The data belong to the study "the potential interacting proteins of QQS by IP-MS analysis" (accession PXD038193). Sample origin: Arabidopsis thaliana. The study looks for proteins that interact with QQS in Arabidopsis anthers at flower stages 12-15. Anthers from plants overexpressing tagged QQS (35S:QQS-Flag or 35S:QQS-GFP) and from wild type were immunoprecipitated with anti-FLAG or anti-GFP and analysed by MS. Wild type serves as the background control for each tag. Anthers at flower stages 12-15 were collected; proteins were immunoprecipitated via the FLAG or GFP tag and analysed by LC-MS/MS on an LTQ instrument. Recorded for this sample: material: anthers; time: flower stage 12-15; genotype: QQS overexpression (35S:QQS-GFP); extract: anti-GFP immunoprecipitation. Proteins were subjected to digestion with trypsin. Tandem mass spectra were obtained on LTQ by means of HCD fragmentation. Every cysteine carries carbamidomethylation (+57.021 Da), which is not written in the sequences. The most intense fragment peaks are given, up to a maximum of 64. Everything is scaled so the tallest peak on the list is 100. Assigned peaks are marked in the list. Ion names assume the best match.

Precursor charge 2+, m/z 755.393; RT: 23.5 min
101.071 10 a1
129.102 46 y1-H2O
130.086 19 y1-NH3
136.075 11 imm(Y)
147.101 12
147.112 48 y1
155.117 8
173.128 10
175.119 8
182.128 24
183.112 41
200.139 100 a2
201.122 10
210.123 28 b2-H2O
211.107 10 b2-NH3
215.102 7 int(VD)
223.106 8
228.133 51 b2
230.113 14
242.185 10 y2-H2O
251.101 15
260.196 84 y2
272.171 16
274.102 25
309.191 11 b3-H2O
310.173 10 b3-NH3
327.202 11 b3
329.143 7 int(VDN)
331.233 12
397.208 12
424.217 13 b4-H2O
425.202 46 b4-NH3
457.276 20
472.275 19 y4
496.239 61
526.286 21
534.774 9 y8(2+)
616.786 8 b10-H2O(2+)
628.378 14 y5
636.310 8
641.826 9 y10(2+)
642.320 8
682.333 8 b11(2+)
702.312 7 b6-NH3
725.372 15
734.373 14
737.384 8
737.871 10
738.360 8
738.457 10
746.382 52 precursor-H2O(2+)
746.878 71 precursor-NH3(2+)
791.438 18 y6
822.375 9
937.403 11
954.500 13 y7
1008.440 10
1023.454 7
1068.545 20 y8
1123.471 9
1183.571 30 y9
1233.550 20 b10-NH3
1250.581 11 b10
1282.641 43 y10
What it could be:
#1 QVVDNYYRPDLK, probability 90%
Modifications: none
Calculated mass: 1508.7623 Da
Explained intensity: 66%
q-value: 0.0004
Cleavage: one end was not made by the enzyme
Residues whose order the peaks leave open: Q1-V2, P9-D10